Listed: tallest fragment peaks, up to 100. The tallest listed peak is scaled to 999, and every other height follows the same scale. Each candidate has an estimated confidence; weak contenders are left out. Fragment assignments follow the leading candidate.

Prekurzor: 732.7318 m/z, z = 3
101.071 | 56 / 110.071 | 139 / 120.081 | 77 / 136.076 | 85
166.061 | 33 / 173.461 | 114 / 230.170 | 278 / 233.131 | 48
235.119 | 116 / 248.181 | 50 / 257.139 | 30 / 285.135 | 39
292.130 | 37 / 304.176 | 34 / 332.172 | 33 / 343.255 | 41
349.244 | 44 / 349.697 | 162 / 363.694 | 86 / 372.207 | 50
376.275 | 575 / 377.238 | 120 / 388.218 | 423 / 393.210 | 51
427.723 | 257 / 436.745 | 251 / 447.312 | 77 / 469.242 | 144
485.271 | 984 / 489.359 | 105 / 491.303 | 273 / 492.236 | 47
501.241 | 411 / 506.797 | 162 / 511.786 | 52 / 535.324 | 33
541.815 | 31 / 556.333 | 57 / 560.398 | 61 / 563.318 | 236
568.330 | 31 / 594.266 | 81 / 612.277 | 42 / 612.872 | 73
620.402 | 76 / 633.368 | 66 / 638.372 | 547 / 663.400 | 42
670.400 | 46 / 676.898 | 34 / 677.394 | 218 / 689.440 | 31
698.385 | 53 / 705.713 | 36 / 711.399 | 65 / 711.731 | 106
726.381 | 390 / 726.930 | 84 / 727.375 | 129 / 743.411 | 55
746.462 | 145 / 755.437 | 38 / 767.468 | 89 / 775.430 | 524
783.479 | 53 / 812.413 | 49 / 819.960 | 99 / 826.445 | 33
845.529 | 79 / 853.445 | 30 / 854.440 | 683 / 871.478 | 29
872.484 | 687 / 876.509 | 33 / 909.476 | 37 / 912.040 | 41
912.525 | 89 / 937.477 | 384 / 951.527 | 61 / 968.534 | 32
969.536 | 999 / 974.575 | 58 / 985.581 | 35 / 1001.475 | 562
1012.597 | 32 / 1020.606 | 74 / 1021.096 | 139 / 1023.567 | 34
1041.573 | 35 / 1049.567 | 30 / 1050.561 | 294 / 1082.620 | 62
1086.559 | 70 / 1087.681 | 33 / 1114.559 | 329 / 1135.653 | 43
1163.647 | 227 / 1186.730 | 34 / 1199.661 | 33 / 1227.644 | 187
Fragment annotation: y1 = 376.275 | y2 = 491.303 | y3 = 638.372 | y4 = 775.430 | y4^2 = 388.218 | y5 = 872.484 | y5^2 = 436.745 | y6 = 969.536 | y6^2 = 485.271 | y7 = 1082.620 | y7^2 = 541.815 | b1 = 377.238 | b2 = 563.318 | b3 = 726.381 | b4 = 854.440 | b5 = 1001.475 | b6 = 1114.559 | b7 = 1227.644 | b11^2 = 853.445 | y6-H2O = 951.527 | b5-CH4SO = 937.477 | b6-CH4SO = 1050.561 | b7-CH4SO = 1163.647 | a1 = 349.244 | a2 = 535.324 | a3 = 698.385 | a4 = 826.445 | a6 = 1086.559 | p-CH4SO^3 = 711.399 | int. PH = 235.119 | int. HF-CO = 257.139 | int. HF = 285.135 | int. YQ = 292.130 | int. PPH = 332.172 | int. PPHFD = 594.266 | imm(Q) = 101.071 | imm(H) = 110.071 | imm(F) = 120.081 | imm(Y) = 136.076 | tag ion = 230.170 | p-CH4SO^3 iso1 = 711.731
Sequence: [TMT6plex]-FWYQM[Oxidation]ILPPHFDK[TMT6plex], probability 99%
PTMs: a TMT 6/10/11-plex tag on the N-terminus, oxidation on M5 and a TMT 6/10/11-plex tag on K13
Chemical formula: C102[13C]8H156N20[15N]2O23S
Calculated monoisotopic mass: 2195.1643 Da
Mass error: +4.2 ppm
Bond coverage: 12 of 12
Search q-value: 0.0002
Protein match: Dipeptidyl peptidase 4 (DPP4, P27487)
Protein positions: 524-536
Species: Homo sapiens
Neutral mass: 2195.174 Da
Order taken from the database: none
Likely interfering peptide: [TMT6plex]-FYK[TMT6plex]DVLEVGELAK[TMT6plex] [z=3] - y2 = 447.312 | y3 = 560.398 | y4 = 689.440 | y5 = 746.462 | y6 = 845.529 | y7 = 974.575 | y9 = 1186.730

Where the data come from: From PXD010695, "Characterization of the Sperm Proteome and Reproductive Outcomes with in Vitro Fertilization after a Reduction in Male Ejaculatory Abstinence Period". This one is from Homo sapiens. Sample conditions: material: sperm from semen; clinical group: normal. The digesting enzyme was trypsin. MS/MS on Orbitrap Fusion, fragmentation by HCD.